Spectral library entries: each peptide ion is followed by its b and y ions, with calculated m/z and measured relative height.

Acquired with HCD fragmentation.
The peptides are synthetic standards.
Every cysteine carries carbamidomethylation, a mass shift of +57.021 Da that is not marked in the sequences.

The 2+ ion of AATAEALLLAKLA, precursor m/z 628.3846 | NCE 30
(143.081 0.400) = b2
(203.139 0.690) = y2
(244.129 0.510) = b3
(315.166 0.160) = b4
(331.234 0.770) = y3
(402.271 0.740) = y4
(444.209 0.330) = b5
(515.246 0.400) = b6
(515.355 0.540) = y5
(628.330 1.000) = b7
(628.439 0.380) = y6
(854.498 0.330) = b9
(925.535 0.230) = b10
(941.603 0.530) = y9
(1012.640 0.350) = y10
(1113.688 0.210) = y11

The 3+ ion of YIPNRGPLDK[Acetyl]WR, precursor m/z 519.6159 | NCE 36
(175.119 0.050) = y1
(277.155 0.020) = b2
(361.198 0.020) = y2
(531.304 0.130) = y3
(535.299 0.020) = y8^2
(592.320 0.070) = y9^2
(640.847 1.000) = y10^2
(646.331 0.040) = y4
(697.389 0.010) = y11^2
(759.415 0.010) = y5
(856.468 0.020) = y6
(913.489 0.080) = y7

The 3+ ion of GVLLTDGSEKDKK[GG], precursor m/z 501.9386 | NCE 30
(157.097 0.210) = b2
(261.156 0.100) = y1
(270.181 0.160) = b3
(383.265 0.010) = b4
(389.251 0.040) = y2
(424.727 0.020) = y6^2
(453.238 0.170) = y7^2
(504.278 0.050) = y3
(510.751 0.170) = y8^2
(561.275 1.000) = y9^2
(617.817 0.890) = y10^2
(632.373 0.050) = y4
(674.359 0.860) = y11^2
(761.415 0.030) = y5
(848.447 0.030) = y6
(905.469 0.100) = y7
(1020.496 0.090) = y8
(1121.543 0.100) = y9

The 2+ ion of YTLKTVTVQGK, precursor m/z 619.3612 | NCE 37
(147.113 0.270) = y1
(204.134 0.840) = y2
(265.118 0.570) = b2
(332.193 0.640) = y3
(378.202 0.030) = b3
(404.234 0.020) = b7^2
(430.764 0.210) = y8^2
(431.261 0.380) = y4
(487.306 0.080) = y9^2
(506.297 0.070) = b4
(532.309 0.520) = y5
(537.830 0.100) = y10^2
(607.345 0.170) = b5
(631.377 0.430) = y6
(706.413 0.080) = b6
(732.425 1.000) = y7
(807.461 0.130) = b7
(860.520 0.560) = y8
(906.529 0.050) = b8
(973.604 0.230) = y9
(1074.652 0.040) = y10

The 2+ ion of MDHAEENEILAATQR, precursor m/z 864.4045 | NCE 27
(175.119 0.050) = y1
(303.178 0.060) = y2
(384.134 0.460) = b3
(404.225 0.140) = y3
(455.171 0.300) = b4
(475.262 0.250) = y4
(546.299 0.350) = y5
(584.213 0.250) = b5
(659.383 0.310) = y6
(713.256 0.180) = b6
(741.371 1.000) = y13^2
(772.468 0.190) = y7
(798.884 0.190) = y14^2
(827.299 0.090) = b7
(901.510 0.160) = y8
(956.341 0.200) = b8
(1015.553 0.320) = y9
(1069.426 0.170) = b9
(1144.596 0.400) = y10
(1182.510 0.160) = b10
(1253.547 0.120) = b11
(1273.638 0.590) = y11
(1324.584 0.090) = b12
(1344.675 0.490) = y12
(1425.631 0.010) = b13
(1481.734 0.020) = y13

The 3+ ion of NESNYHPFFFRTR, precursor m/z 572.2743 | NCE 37
(175.119 0.230) = y1
(244.093 0.120) = b2
(276.167 0.070) = y2
(331.125 0.020) = b3
(363.706 0.020) = y5^2
(432.268 0.020) = y3
(437.240 0.040) = y6^2
(485.767 1.000) = y7^2
(554.296 0.250) = y8^2
(579.336 0.020) = y4
(608.231 0.010) = b5
(635.828 0.110) = y9^2
(692.849 0.140) = y10^2
(726.405 0.040) = y5
(736.365 0.380) = y11^2
(800.886 0.040) = y12^2
(873.473 0.050) = y6
(970.526 0.280) = y7

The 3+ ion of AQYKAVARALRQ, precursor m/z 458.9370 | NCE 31
(200.103 0.200) = b2
(357.722 0.010) = y6^2
(407.256 0.030) = y7^2
(442.775 0.200) = y8^2
(487.299 0.010) = y4
(506.822 0.270) = y9^2
(588.354 1.000) = y10^2
(652.383 0.050) = y11^2

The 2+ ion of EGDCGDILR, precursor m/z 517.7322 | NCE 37
(175.119 0.580) = y1
(187.071 0.060) = b2
(288.203 0.580) = y2
(367.187 0.070) = y6^2
(401.287 0.420) = y3
(516.314 0.220) = y4
(573.336 1.000) = y5
(733.366 0.270) = y6
(848.393 0.090) = y7
(905.415 0.070) = y8

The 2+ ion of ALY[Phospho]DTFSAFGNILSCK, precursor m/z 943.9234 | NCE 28
(147.113 0.050) = y1
(185.128 0.120) = b2
(307.143 0.180) = y2
(394.175 0.480) = y3
(428.158 0.320) = b3
(507.260 0.340) = y4
(543.185 0.290) = b4
(620.344 0.110) = y5
(644.233 0.210) = b5
(734.387 0.110) = y6
(791.408 0.520) = y7
(878.333 0.090) = b7
(938.476 0.690) = y8
(949.370 0.070) = b8
(1009.514 0.510) = y9
(1096.546 1.000) = y10
(1243.614 0.530) = y11
(1344.662 0.240) = y12
(1380.587 0.080) = b12
(1459.689 0.200) = y13
(1493.671 0.040) = b13
(1702.718 0.130) = y14

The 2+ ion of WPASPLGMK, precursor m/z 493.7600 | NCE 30
(147.113 0.080) = y1
(278.153 0.040) = y2
(284.139 0.110) = b2
(335.175 0.090) = y3
(355.176 0.020) = b3
(400.720 0.510) = y8^2
(448.259 0.110) = y4
(545.312 0.270) = y5
(632.344 0.450) = y6
(703.381 0.360) = y7
(800.433 1.000) = y8

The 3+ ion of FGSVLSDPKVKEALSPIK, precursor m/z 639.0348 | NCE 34
(147.113 0.670) = y1
(205.097 0.300) = b2
(260.197 0.130) = y2
(292.129 0.330) = b3
(357.250 0.270) = y3
(391.198 0.070) = b4
(444.282 0.130) = y4
(556.856 0.060) = y10^2
(605.382 1.000) = y11^2
(628.403 0.070) = y6
(662.895 0.050) = y12^2
(706.411 0.230) = y13^2
(757.445 0.080) = y7
(762.953 0.430) = y14^2
(812.488 0.060) = y15^2
(856.004 0.140) = y16^2
(884.514 0.270) = y17^2
(885.540 0.180) = y8
(984.609 0.110) = y9
(1209.757 0.050) = y11

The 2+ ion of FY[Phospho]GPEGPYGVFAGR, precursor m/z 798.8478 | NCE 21
(175.119 0.080) = y1
(232.140 0.220) = y2
(303.178 0.250) = y3
(391.105 0.950) = b2
(433.730 0.020) = y8^2
(448.127 0.360) = b3
(450.246 0.670) = y4
(549.314 0.090) = y5
(575.288 0.070) = y11^2
(603.799 0.920) = y12^2
(606.336 0.340) = y6
(674.222 0.690) = b5
(725.314 0.200) = y13^2
(731.244 0.270) = b6
(866.452 0.480) = y8
(923.473 0.860) = y9
(991.360 0.230) = b8
(1048.381 0.040) = b9
(1147.450 0.530) = b10
(1149.569 0.350) = y11
(1206.590 1.000) = y12
(1294.518 0.190) = b11
(1365.555 0.190) = b12

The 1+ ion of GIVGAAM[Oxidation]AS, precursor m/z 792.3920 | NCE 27
(324.122 0.180) = y3
(395.159 0.310) = y4
(398.240 0.150) = b5
(466.197 0.110) = y5
(469.277 0.440) = b6
(523.218 0.430) = y6
(616.312 0.630) = b7
(622.286 0.510) = y7
(687.349 1.000) = b8